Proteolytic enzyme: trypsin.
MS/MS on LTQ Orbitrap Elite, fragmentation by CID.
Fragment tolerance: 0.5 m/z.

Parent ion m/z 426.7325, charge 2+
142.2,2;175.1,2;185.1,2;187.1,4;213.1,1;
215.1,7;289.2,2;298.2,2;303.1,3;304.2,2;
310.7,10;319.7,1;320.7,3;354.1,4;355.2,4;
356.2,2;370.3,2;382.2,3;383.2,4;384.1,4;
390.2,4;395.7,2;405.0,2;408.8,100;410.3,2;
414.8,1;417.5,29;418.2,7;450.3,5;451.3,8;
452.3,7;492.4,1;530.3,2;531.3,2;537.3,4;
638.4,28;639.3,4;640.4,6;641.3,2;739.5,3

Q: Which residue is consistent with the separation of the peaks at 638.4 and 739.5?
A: gap=101.1; residue=threonine (T); residue mass=101.0

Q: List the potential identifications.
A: ITTFTGGR
Probability correct: 0.99

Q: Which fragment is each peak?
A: y(3) 289.2 | y(4) 390.2 | y(5) 537.3 | y(6) 638.4 | y(7) 739.5 | y(7)²⁺ 370.3 | y(6)-H2O²⁺ 310.7 | b(3)-H2O 298.2 | a(2) 187.1 | precursor-H2O²⁺ 417.5 | y(6) M+1 639.3

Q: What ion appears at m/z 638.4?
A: The ion y(6) accounts for m/z 638.4: the last 6 residues (TFTGGR), charge 1+.

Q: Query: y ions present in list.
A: y3, y4, y5, y6 and y7.

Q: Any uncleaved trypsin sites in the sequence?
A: No site was missed.